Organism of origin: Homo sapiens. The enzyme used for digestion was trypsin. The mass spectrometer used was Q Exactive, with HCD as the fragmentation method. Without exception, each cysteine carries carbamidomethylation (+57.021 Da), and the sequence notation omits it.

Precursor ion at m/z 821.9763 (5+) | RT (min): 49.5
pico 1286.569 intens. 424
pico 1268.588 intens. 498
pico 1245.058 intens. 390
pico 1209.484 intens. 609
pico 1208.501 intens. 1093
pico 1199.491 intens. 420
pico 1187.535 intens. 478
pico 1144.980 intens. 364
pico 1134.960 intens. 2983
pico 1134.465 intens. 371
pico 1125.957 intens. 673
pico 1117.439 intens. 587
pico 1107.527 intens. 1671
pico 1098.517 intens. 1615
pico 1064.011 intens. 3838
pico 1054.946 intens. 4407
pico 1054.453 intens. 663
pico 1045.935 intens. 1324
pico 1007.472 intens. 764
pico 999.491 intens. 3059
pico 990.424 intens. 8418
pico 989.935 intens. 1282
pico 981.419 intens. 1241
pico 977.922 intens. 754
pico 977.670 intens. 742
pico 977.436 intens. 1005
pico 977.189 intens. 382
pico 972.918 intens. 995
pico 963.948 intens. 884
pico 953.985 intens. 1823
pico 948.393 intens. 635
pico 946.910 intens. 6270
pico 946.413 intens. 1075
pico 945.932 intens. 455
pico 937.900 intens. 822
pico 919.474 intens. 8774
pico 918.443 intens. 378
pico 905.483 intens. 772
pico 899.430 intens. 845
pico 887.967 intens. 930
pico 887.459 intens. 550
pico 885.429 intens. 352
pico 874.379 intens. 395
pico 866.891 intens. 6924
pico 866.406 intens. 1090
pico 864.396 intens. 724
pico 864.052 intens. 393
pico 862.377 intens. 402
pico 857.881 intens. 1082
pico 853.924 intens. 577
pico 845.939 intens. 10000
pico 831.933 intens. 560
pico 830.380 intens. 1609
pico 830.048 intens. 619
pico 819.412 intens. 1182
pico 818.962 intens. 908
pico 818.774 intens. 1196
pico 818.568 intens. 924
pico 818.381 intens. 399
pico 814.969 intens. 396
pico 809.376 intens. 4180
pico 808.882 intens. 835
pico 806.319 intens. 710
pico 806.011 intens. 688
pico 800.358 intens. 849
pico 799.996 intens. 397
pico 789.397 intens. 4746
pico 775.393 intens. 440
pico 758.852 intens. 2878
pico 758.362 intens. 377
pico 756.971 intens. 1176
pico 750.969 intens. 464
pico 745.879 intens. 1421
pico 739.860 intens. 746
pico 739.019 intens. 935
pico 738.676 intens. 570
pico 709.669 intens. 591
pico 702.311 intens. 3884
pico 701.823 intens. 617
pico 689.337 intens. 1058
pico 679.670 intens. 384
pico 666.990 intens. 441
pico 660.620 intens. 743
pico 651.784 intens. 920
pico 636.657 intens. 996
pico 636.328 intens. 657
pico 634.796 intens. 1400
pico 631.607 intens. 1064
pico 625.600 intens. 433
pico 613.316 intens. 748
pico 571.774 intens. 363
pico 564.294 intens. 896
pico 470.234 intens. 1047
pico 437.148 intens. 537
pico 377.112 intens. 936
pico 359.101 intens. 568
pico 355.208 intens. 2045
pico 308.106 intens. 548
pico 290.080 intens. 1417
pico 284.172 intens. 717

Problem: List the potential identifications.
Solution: TVYCNVHKHEPLVLFCESCDTLTCRDCQLN[+0.9840]AHK
Est. probability: 85%

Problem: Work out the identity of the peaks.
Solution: y(2) 284.172, y(3) 355.208, y(4) 470.234, y(9)^2 571.774, y(10)^2 651.784, y(11)^2 702.311, y(12)^2 758.852, y(13)^2 809.376, y(14)^2 866.891, y(15)^2 946.910, y(15)^3 631.607, y(16)^2 990.424, y(16)^3 660.620, y(17)^2 1054.946, y(18)^2 1134.960, y(18)^3 756.971, y(19)^2 1208.501, b(7) 874.379, b(10) 1268.588, b(10)^2 634.796, b(12)^2 739.860, b(13)^2 789.397, b(14)^2 845.939, b(14)^3 564.294, b(15)^2 919.474, b(15)^3 613.316, b(16)^2 999.491, b(17)^2 1064.011, b(17)^3 709.669, b(18)^2 1107.527, b(18)^3 738.676, b(19)^2 1187.535, b(20)^2 1245.058, b(20)^3 830.380, b(21)^3 864.052, y(13)-18^2 800.358, y(14)-18^2 857.881, y(15)-18^2 937.900, y(16)-18^2 981.419, y(17)-18^2 1045.935, y(18)-18^2 1125.957, y(19)-18^2 1199.491, b(18)-18^2 1098.517, b(21)-18^2 1286.569, p-18^5 818.381, p-17^5 818.568, int. CE 290.080, int. FC 308.106, int. CES-18 359.101, int. CES 377.112, int. FCE 437.148, p-17^5+i 818.774

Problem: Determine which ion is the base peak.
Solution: m/z 845.939 is due to b(14)^2, that is, the first 14 residues (TVYCNVHKHEPLVL), charge 2+.